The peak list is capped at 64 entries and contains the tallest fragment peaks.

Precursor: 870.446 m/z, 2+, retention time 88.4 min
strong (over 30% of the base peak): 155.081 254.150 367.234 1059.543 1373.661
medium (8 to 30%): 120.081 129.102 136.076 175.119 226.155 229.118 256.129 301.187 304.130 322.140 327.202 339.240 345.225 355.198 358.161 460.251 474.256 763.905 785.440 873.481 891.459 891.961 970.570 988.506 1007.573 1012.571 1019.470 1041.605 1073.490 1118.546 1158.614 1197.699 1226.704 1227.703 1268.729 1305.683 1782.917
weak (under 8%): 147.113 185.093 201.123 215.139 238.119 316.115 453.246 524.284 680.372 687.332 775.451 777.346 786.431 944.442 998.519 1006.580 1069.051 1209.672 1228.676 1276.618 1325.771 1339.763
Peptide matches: {"YGTLFVADEIQTGLGR": "90%"}
Modifications: none; Chemical formula: C78H122N20O25; Matched intensity: 19%; Bonds covered: 8 of 15; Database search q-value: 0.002; Order taken from the database: Y1-T3, E9-G13, L14-G15
Fragment matches: y1 (175.119), y3 (345.225), y8 (873.481), y9 (988.506), y10 (1059.543), y11 (1158.614), y12 (1305.683), b3 (322.140), b3-H2O (304.130), imm F (120.081), imm Y (136.076)
Likely interfering peptide: PGVLPSAVLEMTDEPGK (2+, m/z 870.45): y1 (147.113), b2 (155.081), b3 (254.150), y3 (301.187), b4 (367.234), y7 (777.346), y9 (1019.470), y10 (1118.546), y12 (1276.618), y13 (1373.661)

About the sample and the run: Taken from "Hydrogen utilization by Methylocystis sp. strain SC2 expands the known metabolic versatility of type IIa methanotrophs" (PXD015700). Sample source (organism): Methylocystis hydrogenophila. The sample: strain: SC2; material: cells. enzyme=trypsin. Tandem mass spectra were obtained on Q Exactive.